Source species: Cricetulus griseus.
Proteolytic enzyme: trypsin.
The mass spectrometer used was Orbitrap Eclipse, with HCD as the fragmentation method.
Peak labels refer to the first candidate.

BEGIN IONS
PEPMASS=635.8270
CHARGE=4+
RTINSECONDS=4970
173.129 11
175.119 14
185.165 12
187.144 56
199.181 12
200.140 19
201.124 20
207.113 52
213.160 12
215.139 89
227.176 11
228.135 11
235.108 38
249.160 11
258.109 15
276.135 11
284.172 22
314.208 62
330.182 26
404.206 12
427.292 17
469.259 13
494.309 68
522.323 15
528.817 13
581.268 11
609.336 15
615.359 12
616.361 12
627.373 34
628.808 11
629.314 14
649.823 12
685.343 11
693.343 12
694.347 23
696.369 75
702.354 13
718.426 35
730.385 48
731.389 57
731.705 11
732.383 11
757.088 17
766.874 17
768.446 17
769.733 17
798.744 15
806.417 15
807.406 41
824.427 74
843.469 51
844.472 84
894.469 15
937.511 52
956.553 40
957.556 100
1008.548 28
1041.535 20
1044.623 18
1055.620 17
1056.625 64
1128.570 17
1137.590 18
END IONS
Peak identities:
207.11: a2
235.11: b2
284.17: y2
314.21: internal SLL
330.18: b3-H2O
404.21: y7-NH3++
469.26: y8++
494.31: y4
609.34: y5
629.31: b11-H2O++
693.34: b12-H2O++
696.37: y6
702.35: b12++
731.71: y19+++
766.87: b13++
806.42: y7-H2O
807.41: y7-NH3
824.43: y7
937.51: y8
1008.55: y9
1041.54: b9
1128.57: b10
1137.59: y10
Shortlist:
1. FSLLSQHDISFQEALQSDPLHK [confident]
Monoisotopic mass: 2539.2707 Da; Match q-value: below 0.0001; Precursor neutral mass: 2539.279 Da; Order taken from the database: F1-S2, L4-I9, F11-Q12, P19-L20, H21-K22